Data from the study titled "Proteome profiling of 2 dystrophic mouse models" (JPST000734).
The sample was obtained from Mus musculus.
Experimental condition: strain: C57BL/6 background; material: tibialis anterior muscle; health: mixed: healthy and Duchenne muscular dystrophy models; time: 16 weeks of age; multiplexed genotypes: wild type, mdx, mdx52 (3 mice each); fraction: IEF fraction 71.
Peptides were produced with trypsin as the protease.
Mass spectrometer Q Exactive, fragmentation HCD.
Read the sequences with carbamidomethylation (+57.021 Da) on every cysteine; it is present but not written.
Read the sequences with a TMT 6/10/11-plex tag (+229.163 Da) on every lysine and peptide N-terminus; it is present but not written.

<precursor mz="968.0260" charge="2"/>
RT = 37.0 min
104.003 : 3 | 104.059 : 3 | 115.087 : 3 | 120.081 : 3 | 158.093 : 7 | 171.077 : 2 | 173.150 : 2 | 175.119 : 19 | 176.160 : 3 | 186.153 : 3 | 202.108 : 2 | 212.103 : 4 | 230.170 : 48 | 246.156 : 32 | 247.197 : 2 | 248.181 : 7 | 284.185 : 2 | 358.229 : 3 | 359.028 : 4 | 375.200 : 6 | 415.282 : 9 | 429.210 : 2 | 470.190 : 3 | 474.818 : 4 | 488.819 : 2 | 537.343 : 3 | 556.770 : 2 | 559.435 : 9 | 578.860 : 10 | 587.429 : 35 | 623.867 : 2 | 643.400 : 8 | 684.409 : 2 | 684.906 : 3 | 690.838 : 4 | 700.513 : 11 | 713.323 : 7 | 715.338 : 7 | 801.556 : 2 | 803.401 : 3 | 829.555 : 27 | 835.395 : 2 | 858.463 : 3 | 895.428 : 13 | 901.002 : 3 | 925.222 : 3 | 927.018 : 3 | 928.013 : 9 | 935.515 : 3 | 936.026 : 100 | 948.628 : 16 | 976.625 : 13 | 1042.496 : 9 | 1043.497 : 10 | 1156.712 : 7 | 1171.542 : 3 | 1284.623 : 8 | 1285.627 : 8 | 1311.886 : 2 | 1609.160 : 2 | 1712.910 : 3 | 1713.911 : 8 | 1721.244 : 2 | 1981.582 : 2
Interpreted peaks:
175.119 y1+ +R
246.156 y2+ +A
375.200 y3+ +E
715.338 y6+ +PNE
587.429 b1+ +K
700.513 b2+ +I
829.555 b3+ +E
976.625 b4+ +F
158.093 y1-NH3+
895.428 y8-CH4SO+
1042.496 y9-CH4SO+
1171.542 y10-CH4SO+
1284.623 y11-CH4SO+
1156.712 b6-CH4SO+
559.435 a1+
801.556 a3+
948.628 a4+
936.026 p-CH4SO++
470.190 int PNEE
120.081 imm(F)
230.170 cleaved tag
1043.497 y9-CH4SO+ 13C
1285.627 y11-CH4SO+ 13C
Putative peptide: KIEFPM[Oxidation]PNEEAR (99%)
Modified residues: oxidation on M6
Formula: C80[13C]8H141N19[15N]2O25S
Intensity explained: 73%
Bonds covered: 8 of 11
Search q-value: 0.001
Protein: 26S proteasome regulatory subunit 6A (Psmc3, O88685)
Protein's organism: Mus musculus
Measured neutral mass: 1934.037 Da